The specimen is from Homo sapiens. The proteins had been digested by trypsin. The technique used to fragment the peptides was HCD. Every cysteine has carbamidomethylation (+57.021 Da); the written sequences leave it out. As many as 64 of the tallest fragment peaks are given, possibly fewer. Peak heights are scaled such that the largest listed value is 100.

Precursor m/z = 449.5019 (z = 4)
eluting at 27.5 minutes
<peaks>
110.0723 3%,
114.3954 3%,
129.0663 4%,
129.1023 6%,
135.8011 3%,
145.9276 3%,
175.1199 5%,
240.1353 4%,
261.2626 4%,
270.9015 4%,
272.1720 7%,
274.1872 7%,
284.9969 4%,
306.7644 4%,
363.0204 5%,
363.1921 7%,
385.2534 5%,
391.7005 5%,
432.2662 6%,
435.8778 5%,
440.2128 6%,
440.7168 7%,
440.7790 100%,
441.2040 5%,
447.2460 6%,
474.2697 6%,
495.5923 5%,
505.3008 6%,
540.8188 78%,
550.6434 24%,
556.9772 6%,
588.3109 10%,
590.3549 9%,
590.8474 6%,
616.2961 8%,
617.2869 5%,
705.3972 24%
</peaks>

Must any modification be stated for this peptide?
No modifications to list.

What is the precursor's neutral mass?
1793.978 Da, found by subtracting 1.00728 from the m/z and multiplying the difference by 4.

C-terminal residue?
Residue: arginine (R).

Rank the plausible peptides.
- GAEKTEVAEPRNKLPR - 99%

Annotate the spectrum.
129.0663 is b2 | 175.1199 is y1 | 272.1720 is y2 | 385.2534 is y3 | 432.2662 is y7-17^2 | 440.7790 is y7^2 | 505.3008 is y8^2 | 540.8188 is y9^2 | 590.3549 is y10^2 | 616.2961 is b6 | 705.3972 is y12^2

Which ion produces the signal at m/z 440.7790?
The peak at m/z 440.7790 is the ion y7^2, which here means the last 7 residues (PRNKLPR), charge 2+.